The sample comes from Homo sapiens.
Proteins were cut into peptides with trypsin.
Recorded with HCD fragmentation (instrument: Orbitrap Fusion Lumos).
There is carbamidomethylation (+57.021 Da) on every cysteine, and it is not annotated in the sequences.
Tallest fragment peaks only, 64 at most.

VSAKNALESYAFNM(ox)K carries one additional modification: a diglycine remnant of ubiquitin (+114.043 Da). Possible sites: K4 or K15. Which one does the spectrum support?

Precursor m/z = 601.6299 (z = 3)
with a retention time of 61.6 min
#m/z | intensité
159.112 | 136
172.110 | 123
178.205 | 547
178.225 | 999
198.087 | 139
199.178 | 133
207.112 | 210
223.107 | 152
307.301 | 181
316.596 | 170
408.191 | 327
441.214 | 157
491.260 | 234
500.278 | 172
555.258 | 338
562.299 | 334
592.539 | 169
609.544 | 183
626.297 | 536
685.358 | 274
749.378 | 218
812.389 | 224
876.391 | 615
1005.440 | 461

VSAK(gg)NALESYAFNM(ox)K, with K4 as the site. The assignment to K4 agrees with y5 at 626.297, y7 at 876.391 and y8 at 1005.440, while the assignment to K15 does not.

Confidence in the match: 99%
Identified fragments:
| m/z | ion |
|---|---|
| 876.391 | y7 |
| 626.297 | y5 |
| 1005.440 | y8 |
| 555.258 | y4 |
| 562.299 | y5-CH4SO |
| 408.191 | y3 |
| 685.358 | b6 |
| 491.260 | y4-CH4SO |
| 812.389 | y7-CH4SO |
| 500.278 | b4 |
| 159.112 | a2 |